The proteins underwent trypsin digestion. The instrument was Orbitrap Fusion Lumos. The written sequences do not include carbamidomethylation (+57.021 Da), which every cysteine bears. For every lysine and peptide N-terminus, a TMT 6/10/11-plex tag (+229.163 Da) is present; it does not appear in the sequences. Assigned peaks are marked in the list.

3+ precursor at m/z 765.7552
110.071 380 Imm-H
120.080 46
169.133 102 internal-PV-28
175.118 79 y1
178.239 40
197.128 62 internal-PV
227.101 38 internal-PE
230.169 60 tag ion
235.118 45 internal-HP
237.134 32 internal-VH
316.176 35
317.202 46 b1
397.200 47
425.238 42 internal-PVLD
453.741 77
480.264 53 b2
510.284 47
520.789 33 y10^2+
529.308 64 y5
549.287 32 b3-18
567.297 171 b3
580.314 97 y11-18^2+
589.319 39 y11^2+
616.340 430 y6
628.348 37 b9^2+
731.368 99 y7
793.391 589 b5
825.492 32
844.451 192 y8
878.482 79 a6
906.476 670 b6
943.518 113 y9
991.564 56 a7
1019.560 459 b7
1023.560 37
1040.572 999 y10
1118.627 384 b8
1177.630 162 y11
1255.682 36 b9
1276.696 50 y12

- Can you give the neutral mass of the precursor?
  2294.244 Da. Working: subtract the proton mass 1.00728 from the m/z, then multiply by 3.

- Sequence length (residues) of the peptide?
  It has 19 residues.

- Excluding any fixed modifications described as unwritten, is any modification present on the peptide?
  No modifications to list.

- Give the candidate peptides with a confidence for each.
  SYSPELIVHPVLDSPSAVR, near certain

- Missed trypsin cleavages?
  None present.

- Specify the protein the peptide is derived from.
  ATP-dependent (S)-NAD(P)H-hydrate dehydratase (CARKD, A0ABI7WH67), residues 140 to 158.